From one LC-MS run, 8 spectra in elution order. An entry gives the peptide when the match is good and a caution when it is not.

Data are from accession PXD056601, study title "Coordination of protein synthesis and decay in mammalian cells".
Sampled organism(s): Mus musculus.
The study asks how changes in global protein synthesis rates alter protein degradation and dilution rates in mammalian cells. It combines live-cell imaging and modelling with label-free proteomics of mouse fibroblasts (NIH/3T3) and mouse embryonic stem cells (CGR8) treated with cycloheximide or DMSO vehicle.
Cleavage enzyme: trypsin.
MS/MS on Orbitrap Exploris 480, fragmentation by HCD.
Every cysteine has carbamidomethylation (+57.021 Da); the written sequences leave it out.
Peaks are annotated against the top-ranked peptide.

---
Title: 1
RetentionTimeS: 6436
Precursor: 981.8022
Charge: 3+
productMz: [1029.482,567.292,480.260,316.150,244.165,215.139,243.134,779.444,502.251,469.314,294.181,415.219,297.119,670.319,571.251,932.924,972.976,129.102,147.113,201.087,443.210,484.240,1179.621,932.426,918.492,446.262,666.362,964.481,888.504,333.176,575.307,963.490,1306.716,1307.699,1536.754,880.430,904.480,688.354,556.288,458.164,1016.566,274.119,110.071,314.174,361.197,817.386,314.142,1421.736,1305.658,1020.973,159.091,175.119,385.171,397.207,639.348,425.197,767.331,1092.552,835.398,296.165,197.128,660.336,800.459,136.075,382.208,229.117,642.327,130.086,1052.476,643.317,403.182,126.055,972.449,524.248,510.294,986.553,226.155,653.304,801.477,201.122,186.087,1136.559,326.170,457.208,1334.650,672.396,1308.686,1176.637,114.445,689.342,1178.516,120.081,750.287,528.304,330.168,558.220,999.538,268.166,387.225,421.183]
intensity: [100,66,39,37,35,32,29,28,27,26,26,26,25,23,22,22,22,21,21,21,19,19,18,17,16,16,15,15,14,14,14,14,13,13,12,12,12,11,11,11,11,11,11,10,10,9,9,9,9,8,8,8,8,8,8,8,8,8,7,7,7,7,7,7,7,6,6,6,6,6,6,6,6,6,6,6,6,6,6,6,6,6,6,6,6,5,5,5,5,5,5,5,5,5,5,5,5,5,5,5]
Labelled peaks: 175.119: y1 +R, 361.197: y2 +W, 653.304: y4 +YE, 880.430: y6 +NI, 1052.476: y8 +GD, 1334.650: y11 +GPK, 932.426: y16(2+), 1029.482: y18(2+) +PP, 243.134: b2 +EL, 314.174: b3 +A, 443.210: b4 +E, 972.449: y17-NH3(2+), 1020.973: y18-NH3(2+), 296.165: b3-H2O, 425.197: b4-H2O, 1136.559: b22-H2O(2+), 215.139: a2, 415.219: a4, 326.170: int. LDP, 330.168: int. TLD, 136.075: imm. Y, 159.091: imm. W, 932.924: y16(2+) isotope
Suggested sequence: ELAEITLDPPPNCSAGPKGDNIYEWR as its M+1 isotope (prob. 0.99)
Modifications: only the fixed ones

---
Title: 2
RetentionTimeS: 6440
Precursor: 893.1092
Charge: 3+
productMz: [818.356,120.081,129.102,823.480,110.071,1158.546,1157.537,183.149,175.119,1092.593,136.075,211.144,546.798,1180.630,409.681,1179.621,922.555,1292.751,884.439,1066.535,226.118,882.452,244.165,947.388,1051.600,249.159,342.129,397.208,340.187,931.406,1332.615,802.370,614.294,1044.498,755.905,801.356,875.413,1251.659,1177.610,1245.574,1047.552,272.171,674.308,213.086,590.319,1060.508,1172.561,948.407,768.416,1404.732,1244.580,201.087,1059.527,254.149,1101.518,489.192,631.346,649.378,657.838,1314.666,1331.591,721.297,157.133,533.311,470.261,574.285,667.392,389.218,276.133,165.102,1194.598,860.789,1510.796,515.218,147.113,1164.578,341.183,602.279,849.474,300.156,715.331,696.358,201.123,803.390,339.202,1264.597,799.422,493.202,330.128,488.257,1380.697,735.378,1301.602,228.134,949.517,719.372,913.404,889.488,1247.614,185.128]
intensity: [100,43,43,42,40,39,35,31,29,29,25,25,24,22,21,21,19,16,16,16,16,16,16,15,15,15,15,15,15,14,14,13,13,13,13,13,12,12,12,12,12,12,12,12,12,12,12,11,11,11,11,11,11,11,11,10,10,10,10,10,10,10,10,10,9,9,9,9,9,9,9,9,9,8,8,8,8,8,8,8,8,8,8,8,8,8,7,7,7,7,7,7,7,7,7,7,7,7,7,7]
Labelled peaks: 175.119: y1 +R, 721.297: y7, 818.356: y8 +P, 409.681: y8(2+), 947.388: y9 +E, 1157.537: y11 +PL, 1244.580: y12 +S, 1331.591: y13 +S, 533.311: b4, 1247.614: y23-H2O(2+), 823.480: b7-NH3, 799.422: b14-H2O(2+), 249.159: a2, 226.118: int. PGA, 339.202: int. QPL, 340.187: int. PLE, 342.129: int. PDE, 397.208: int. LEPG, 602.279: int. PDEFL, 120.081: imm. F, 136.075: imm. Y, 1158.546: y11 isotope, 1245.574: y12 isotope
Suggested sequence: YIKQPLPDEFLSSPLEPGACNGSR as its M+2 isotope (prob. 0.90)
Modifications: only the fixed ones
Protein: Ubiquitin carboxyl-terminal hydrolase 4 (Usp4, P35123)

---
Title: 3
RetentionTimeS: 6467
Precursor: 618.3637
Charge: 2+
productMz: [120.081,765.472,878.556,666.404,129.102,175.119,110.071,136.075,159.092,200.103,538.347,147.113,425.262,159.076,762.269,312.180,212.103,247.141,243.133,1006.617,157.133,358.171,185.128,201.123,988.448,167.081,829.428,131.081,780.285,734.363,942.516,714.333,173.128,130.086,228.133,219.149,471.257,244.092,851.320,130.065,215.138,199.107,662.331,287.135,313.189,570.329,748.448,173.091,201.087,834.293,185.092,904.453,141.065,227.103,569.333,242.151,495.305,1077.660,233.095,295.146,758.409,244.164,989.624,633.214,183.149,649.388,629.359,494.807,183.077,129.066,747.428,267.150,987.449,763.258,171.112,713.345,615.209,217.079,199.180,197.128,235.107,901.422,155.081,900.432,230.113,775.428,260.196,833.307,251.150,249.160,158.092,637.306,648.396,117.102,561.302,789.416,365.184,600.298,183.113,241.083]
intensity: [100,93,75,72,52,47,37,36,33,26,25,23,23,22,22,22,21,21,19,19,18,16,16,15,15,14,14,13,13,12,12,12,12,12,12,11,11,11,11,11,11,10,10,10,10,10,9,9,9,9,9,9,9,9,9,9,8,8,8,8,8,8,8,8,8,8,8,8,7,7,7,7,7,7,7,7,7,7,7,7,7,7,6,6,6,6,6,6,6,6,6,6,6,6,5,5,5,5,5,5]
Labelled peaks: 175.119: y1 +R, 312.180: y2 +H, 425.262: y3 +L, 538.347: y4 +I, 666.404: y5 +Q, 765.472: y6 +V, 878.556: y7 +L, 1006.617: y8 +Q, 1077.660: y9 +A, 159.076: b2 +AS, 230.113: b3 +A, 358.171: b4 +Q, 471.257: b5 +L, 570.329: b6 +V, 158.092: y1-NH3, 748.448: y6-NH3, 141.065: b2-H2O, 212.103: b3-H2O, 131.081: a2, 287.135: int. SAQ, 313.189: int. AQL, 110.071: imm. H
Suggested sequence: ASAQLVQILHR (prob. 0.99)
Modifications: none
Cleavage: one end was not made by the enzyme

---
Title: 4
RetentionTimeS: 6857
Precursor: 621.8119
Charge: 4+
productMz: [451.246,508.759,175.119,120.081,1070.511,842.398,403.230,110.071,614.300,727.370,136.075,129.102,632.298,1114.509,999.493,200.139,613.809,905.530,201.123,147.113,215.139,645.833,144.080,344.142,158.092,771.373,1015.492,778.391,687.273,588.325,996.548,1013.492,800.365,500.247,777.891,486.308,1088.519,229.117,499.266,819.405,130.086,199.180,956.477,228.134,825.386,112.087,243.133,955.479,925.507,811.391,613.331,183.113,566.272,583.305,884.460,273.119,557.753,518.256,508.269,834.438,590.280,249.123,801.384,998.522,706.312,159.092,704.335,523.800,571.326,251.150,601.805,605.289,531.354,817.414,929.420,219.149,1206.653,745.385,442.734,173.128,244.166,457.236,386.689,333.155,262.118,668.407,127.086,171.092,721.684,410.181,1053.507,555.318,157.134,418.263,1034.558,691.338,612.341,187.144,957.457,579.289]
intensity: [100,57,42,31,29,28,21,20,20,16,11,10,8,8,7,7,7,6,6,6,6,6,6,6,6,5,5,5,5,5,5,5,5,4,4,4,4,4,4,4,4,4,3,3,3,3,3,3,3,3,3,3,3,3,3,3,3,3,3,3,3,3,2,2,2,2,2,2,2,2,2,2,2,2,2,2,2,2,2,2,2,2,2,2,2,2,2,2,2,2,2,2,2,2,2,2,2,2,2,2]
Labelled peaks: 147.113: y1 +K, 418.263: y4 +GLT, 531.354: y5 +L, 668.407: y6 +H, 925.507: y8 +EQ, 996.548: y9 +A, 555.318: y10(2+) +L, 612.341: y11(2+) +N, 273.119: b3 +SNA, 410.181: b4 +H, 687.273: b6 +YN, 344.142: b6(2+), 800.365: b7 +L, 929.420: b8 +Q(+0.98), 1114.509: b10 +NA, 557.753: b10(2+), 129.102: y1-H2O, 130.086: y1-NH3, 201.123: y4-NH3(2+), 1206.653: y11-NH3, 834.438: y15-NH3(2+), 771.373: b14-H2O(2+), 1053.507: b19-H2O(2+), 333.155: int. NAF, 110.071: imm. H, 120.081: imm. F, 136.075: imm. Y
Suggested sequence: SNAHYNLQ(+0.98)NAFNLAEQHLGLTK (prob. 0.65) / SNAHYNLQN(+0.98)AFNLAEQHLGLTK (prob. 0.25) / SNAHYNLQNAFNLAEQHLGLTK as its M+1 isotope (prob. 0.05)
Protein: Spectrin beta chain, non-erythrocytic 1 (Sptbn1, Q62261)

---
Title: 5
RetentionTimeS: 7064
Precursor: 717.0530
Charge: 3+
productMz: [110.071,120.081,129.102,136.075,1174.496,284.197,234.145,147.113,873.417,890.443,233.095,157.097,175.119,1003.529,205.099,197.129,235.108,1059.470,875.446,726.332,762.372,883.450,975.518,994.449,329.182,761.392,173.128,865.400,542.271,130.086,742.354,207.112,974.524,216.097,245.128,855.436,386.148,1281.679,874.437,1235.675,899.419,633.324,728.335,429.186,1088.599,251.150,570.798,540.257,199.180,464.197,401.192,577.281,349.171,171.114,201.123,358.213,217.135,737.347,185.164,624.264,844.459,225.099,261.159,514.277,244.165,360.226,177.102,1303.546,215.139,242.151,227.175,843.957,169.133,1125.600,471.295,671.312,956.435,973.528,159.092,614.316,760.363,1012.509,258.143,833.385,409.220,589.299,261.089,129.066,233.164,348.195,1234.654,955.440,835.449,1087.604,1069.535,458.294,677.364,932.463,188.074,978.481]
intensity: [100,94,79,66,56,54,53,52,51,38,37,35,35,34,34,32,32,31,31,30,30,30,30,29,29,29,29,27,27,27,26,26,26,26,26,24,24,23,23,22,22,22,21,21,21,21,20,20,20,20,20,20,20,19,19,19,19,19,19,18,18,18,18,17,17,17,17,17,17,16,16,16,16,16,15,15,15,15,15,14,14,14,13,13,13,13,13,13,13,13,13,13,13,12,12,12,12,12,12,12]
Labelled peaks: 147.113: y1 +K, 633.324: y5, 762.372: y6 +E, 899.419: y7 +H, 1012.509: y8 +L, 1125.600: y9 +L, 1281.679: y11 +GV, 883.450: y16(2+), 171.114: b2 +LG, 284.197: b3 +L, 129.102: y1-H2O, 130.086: y1-NH3, 258.143: y2-NH3, 874.437: y16-H2O(2+), 110.071: imm. H
Suggested sequence: LGLVPCGAVGVLLHETQEQK as its M+1 isotope (prob. 0.99)
Modifications: only the fixed ones
Protein: Sacsin (Sacs, Q9JLC8)

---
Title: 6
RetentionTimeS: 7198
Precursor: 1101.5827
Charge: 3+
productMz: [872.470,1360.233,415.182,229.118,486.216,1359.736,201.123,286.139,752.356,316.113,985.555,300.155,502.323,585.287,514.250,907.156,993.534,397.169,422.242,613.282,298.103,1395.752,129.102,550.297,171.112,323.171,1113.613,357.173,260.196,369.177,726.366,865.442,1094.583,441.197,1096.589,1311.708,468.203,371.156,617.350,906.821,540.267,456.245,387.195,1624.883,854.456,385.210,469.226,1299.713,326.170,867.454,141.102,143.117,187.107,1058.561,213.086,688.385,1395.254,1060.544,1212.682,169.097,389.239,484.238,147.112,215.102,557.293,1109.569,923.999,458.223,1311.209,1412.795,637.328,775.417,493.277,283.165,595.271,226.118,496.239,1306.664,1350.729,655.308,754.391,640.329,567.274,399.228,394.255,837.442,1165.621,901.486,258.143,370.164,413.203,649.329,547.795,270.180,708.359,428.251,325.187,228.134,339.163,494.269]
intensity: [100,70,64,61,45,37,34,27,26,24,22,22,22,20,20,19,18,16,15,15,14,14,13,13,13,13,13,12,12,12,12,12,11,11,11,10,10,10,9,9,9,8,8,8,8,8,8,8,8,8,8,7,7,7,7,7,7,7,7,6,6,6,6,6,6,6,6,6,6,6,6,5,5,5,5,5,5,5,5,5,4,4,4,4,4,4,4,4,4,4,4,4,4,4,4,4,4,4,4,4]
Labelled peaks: 147.112: y1 +K, 260.196: y2 +L, 389.239: y3 +E, 502.323: y4 +L, 617.350: y5 +D, 688.385: y6 +A, 775.417: y7 +S, 872.470: y8 +P, 985.555: y9 +L, 493.277: y9(2+), 1113.613: y10 +Q, 1212.682: y11 +V, 1299.713: y12 +S, 1412.795: y13 +L, 1624.883: y15 +PD, 229.118: b2 +VE, 300.155: b3 +A, 415.182: b4 +D, 514.250: b5 +V, 1094.583: b21(2+), 129.102: y1-H2O, 854.456: y8-H2O, 1096.589: y10-NH3, 397.169: b4-H2O, 496.239: b5-H2O, 201.123: a2, 169.097: int. SV-H2O, 187.107: int. SV, 213.086: int. PD, 215.102: int. DV, 226.118: int. PQ, 228.134: int. QV, 286.139: int. ADV, 298.103: int. EAD-H2O, 316.113: int. EAD, 323.171: int. PPQ, 325.187: int. PQV, 326.170: int. PDL, 371.156: int. PSAD, 385.210: int. ADVV, 413.203: int. PDLS, 422.242: int. VPPQ, 428.251: int. LSVQ, 484.238: int. PSADL, 550.297: int. PPQVQ, 613.282: int. PSADLE, 640.329: int. PDLSVQ
Suggested sequence: VEADVVPPQVQGDLKTPDLSVQLPSADLELK as its M+2 isotope (prob. 0.40) / VEADVVPPQVQ(+0.98)GDLKTPDLSVQLPSADLELK as its M+1 isotope (prob. 0.25) / VEADVVPPQ(+0.98)VQGDLKTPDLSVQLPSADLELK as its M+1 isotope (prob. 0.25)
The 1 Da shift has two readings: isotope or deamidation.
Protein: AHNAK nucleoprotein 2 (Ahnak2, A0A7N9VR94)

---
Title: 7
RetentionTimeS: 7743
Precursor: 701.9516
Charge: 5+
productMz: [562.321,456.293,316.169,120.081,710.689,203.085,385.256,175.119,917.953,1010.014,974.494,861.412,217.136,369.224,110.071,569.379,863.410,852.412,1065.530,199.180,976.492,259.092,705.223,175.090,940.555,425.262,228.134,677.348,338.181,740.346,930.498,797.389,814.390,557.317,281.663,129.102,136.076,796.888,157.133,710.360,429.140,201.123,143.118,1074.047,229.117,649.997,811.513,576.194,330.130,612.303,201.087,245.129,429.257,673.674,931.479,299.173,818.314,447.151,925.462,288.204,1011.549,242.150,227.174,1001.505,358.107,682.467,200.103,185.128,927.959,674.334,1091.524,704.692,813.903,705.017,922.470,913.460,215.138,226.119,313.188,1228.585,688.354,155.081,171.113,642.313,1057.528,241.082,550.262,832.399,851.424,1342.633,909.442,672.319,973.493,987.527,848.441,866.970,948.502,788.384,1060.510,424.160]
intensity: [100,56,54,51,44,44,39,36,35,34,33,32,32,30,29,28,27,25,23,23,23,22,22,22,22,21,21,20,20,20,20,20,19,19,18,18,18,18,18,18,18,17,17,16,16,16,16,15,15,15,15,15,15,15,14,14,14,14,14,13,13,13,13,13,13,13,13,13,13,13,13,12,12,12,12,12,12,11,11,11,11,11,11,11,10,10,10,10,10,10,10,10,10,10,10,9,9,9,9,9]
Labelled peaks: 175.119: y1 +R, 288.204: y2 +L, 425.262: y3 +H, 562.321: y4 +H, 281.663: y4(2+), 677.348: y5 +N(+0.98), 863.410: y7 +GE, 976.492: y8 +L, 1091.524: y9 +D, 1228.585: y10 +H, 1342.633: y11 +N, 740.346: y12(2+) +H, 796.888: y13(2+) +L, 861.412: y14(2+) +E, 917.953: y15(2+) +I, 612.303: y15(3+), 974.494: y16(2+) +L, 649.997: y16(3+), 1010.014: y17(2+) +A, 673.674: y17(3+), 1074.047: y18(2+) +Q, 203.085: b2 +MA, 316.169: b3 +L, 429.257: b4 +I, 557.317: b5 +Q, 688.354: b6 +M, 832.399: b8 +GS, 931.479: b9 +V, 1060.510: b10 +E, 788.384: y6-H2O, 852.412: y14-H2O(2+), 909.442: y15-NH3(2+), 1001.505: y17-NH3(2+), 1065.530: y18-NH3(2+), 814.390: b8-H2O, 913.460: b9-H2O, 175.090: a2, 143.118: int. AV-CO, 157.133: int. AL-CO, 171.113: int. AV, 185.128: int. AL, 199.180: int. LI-CO, 200.103: int. QA, 201.087: int. EA, 201.123: int. VE-CO, 227.174: int. LI, 228.134: int. VQ, 229.117: int. VE, 241.082: int. EE-H2O, 242.150: int. IQ, 259.092: int. EE, 299.173: int. AVQ, 313.188: int. QAL, 330.130: int. EEA, 110.071: imm. H, 797.389: y13(2+) isotope
Suggested sequence: MALIQMGSVEEAVQALIELHNHDLGEN(+0.98)HHLR (prob. 0.99)
Modifications: deamidation on N27
Protein: Polypyrimidine tract-binding protein 1 (Ptbp1, P17225)

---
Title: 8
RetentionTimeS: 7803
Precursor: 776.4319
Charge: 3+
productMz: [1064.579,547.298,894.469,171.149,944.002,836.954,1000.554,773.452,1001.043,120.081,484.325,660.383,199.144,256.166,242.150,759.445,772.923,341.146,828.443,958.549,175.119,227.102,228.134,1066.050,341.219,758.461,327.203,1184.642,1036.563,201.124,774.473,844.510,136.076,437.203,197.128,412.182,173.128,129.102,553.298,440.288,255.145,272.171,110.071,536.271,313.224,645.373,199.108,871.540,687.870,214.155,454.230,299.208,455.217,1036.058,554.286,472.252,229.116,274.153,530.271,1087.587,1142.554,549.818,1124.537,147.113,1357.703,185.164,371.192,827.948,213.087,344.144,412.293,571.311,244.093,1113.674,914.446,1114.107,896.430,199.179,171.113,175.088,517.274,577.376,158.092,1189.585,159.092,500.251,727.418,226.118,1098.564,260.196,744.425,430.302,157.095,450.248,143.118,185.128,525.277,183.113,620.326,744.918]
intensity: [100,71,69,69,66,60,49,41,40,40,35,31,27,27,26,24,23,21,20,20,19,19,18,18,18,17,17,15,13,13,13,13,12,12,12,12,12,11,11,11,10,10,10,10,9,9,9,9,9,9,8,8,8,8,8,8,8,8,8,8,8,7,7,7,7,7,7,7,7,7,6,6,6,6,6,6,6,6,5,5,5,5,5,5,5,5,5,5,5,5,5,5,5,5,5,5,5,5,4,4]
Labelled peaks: 175.119: y1 +R, 272.171: y2 +P, 484.325: y4 +VL, 549.818: y9(2+), 687.870: y11(2+) +FE, 772.923: y13(2+) +GI, 836.954: y14(2+) +Q, 894.469: y15(2+) +D, 944.002: y16(2+) +V, 1000.554: y17(2+) +L, 1036.058: y18(2+) +A, 1064.579: y19(2+) +G, 1114.107: y20(2+) +V, 199.144: b2 +VV, 256.166: b3 +G, 327.203: b4 +A, 440.288: b5 +L, 1357.703: b13, 158.092: y1-NH3, 255.145: y2-NH3, 827.948: y14-H2O(2+), 828.443: y14-NH3(2+), 171.149: a2, 299.208: a4, 412.293: a5, 129.102: int. VG-CO, 143.118: int. GI-CO, 157.095: int. VG, 171.113: int. GI, 185.128: int. AL, 228.134: int. VGA, 242.150: int. GAL, 244.093: int. DQ, 341.219: int. VGAL, 472.252: int. TRDV, 120.081: imm. F, 1036.563: y18(2+) isotope
Suggested sequence: VVGALVDQGIFEELTRDVLPR as its M+1 isotope (prob. 0.99)
Modifications: none
Protein: TBC1 domain family member 9B (Tbc1d9b, Q5SVR0)